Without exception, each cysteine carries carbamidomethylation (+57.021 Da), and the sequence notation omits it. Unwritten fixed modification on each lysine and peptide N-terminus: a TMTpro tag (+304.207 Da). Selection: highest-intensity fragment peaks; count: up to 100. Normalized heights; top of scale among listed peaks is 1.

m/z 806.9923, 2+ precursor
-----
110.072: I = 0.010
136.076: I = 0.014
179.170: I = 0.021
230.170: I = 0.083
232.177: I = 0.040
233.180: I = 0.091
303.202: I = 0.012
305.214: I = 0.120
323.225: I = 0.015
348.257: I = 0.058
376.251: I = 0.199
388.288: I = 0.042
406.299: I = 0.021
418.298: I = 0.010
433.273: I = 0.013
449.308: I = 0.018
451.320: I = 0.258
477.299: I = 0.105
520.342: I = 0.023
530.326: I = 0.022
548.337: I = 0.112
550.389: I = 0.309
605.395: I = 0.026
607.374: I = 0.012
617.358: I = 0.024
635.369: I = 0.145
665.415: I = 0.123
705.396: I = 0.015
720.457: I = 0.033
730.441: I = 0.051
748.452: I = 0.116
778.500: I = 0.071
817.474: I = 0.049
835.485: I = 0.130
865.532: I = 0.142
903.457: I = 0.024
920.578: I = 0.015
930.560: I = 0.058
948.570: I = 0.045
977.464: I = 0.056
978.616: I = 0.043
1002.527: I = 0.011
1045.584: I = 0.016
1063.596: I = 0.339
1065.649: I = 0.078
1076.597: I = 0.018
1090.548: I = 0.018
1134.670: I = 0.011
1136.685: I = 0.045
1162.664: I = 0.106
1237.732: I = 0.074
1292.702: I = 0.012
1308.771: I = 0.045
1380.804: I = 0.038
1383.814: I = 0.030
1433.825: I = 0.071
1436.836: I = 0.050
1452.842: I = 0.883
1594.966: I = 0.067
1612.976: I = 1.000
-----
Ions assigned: 305.214 whole tag, 348.257 a(1), 376.251 b(1), 433.273 y(5)²⁺, 449.308 a(2), 451.320 y(1), 477.299 b(2), 520.342 a(3), 530.326 b(3)-H2O, 548.337 b(3), 550.389 y(2), 607.374 a(4), 617.358 b(4)-H2O, 635.369 b(4), 665.415 y(3), 720.457 a(5), 730.441 b(5)-H2O, 748.452 b(5), 778.500 y(4), 817.474 b(6)-H2O, 835.485 b(6), 865.532 y(5), 920.578 a(7), 930.560 b(7)-H2O, 948.570 b(7), 978.616 y(6), 1045.584 b(8)-H2O, 1063.596 b(8), 1065.649 y(7), 1134.670 a(9), 1136.685 y(8), 1162.664 b(9), 1237.732 y(9), 1612.976 p
Putative peptide: ATASLSLDVK, probability 99%
Mods: only the fixed ones | Formula: C59[13C]14H127N13[15N]4O22 | Theoretical neutral mass: 1611.9693 Da | Error: +0.5 ppm | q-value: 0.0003 | Residues the ladder does not order: none

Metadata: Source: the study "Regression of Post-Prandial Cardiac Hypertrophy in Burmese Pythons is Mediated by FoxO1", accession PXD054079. Sampled organism(s): Python bivittatus. The sample: material: heart ventricle tissue; mixed: pooled feeding timepoints (TMT multiplex). The digesting enzyme was trypsin. Run on Q Exactive HF-X. Fragment m/z values are singly charged equivalents where a charge could be assigned, and as recorded otherwise.